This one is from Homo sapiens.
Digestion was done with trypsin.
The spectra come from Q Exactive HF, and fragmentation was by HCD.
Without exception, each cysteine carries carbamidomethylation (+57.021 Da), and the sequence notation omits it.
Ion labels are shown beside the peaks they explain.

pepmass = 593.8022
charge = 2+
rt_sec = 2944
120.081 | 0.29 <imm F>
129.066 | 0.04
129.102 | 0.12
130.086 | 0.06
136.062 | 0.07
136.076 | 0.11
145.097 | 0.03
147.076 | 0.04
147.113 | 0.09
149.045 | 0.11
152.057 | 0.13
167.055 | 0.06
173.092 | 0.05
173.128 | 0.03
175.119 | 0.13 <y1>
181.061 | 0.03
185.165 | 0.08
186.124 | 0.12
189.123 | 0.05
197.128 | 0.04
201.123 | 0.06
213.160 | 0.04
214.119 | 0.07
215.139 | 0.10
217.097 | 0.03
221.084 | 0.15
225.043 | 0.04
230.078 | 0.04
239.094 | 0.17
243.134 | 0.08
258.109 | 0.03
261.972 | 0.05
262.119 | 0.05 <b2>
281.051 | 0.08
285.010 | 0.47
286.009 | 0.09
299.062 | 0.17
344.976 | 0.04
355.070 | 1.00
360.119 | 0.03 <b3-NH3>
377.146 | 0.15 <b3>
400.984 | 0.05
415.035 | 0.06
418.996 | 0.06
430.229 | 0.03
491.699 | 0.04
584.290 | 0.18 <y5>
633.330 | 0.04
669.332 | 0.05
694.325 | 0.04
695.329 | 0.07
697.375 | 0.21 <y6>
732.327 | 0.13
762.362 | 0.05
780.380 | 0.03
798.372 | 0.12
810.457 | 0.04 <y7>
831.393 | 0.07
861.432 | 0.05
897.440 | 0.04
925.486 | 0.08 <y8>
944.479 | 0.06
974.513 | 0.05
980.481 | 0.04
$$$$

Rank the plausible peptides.
* FNDILGQHSR [0.99]

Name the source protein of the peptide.
Casein kinase II subunit alpha' (CSNK2A2, P19784), residues 270 to 279.

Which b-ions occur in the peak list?
b2 and b3.